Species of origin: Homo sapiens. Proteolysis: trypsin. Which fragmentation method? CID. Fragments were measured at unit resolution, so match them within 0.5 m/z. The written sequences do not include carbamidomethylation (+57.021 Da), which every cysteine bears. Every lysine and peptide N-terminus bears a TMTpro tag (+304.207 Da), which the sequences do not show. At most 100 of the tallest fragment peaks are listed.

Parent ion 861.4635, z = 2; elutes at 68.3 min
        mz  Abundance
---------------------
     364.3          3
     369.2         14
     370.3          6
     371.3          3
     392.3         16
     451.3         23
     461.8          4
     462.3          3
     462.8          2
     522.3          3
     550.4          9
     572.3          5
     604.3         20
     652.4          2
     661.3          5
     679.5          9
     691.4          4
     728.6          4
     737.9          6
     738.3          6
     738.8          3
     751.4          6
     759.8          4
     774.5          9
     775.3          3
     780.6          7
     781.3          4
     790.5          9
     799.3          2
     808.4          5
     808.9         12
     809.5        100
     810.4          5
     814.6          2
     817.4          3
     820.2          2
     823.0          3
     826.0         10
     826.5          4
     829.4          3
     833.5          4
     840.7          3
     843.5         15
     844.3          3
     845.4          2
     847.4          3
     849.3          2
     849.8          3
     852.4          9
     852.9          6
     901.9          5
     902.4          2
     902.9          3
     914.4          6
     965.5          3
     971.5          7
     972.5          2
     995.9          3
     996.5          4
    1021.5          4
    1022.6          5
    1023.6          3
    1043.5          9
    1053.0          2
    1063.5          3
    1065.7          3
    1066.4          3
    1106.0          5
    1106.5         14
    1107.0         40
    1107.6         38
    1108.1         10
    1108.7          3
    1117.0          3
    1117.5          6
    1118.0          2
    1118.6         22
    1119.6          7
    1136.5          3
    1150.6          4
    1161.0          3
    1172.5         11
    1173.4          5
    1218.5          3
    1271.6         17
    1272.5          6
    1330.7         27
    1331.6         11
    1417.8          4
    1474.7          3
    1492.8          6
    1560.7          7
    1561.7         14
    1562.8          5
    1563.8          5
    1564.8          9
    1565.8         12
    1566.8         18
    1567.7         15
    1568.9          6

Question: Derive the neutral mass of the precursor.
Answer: 1720.912 Da [(m/z − 1.00728) × 2].

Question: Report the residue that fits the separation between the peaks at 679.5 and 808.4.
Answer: A residue mass of 129.0, that of glutamate (E), matches the observed gap of 128.9.

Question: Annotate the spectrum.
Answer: 451.3 [y1 +K] | 550.4 [y2 +V] | 679.5 [y3 +E] | 808.4 [y4 +E] | 971.5 [y5 +Y] | 1118.6 [y6 +F] | 1330.7 [y8 +PD] | 392.3 [b1 +S] | 604.3 [b3 +PD] | 751.4 [b4 +F] | 914.4 [b5 +Y] | 1043.5 [b6 +E] | 1172.5 [b7 +E] | 1271.6 [b8 +V] | 790.5 [y4-18] | 364.3 [a1] | 852.4 [p-18(2+)] | 972.5 [y5+i] | 1119.6 [y6+i] | 1173.4 [b7+i] | 1272.5 [b8+i] | 1331.6 [y8+i]

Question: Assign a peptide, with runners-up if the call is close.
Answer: SPDFYEEVK
How sure: 0.99

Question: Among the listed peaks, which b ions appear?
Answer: b1, b3, b4, b5, b6, b7 and b8.

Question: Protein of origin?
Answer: Dedicator of cytokinesis protein 8 (DOCK8, Q8NF50), residues 624 to 632.

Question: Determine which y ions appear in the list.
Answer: y1, y2, y3, y4, y5, y6 and y8.

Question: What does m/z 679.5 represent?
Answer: The ion at m/z 679.5 is y3, corresponding to the last 3 residues (EVK), charge 1+.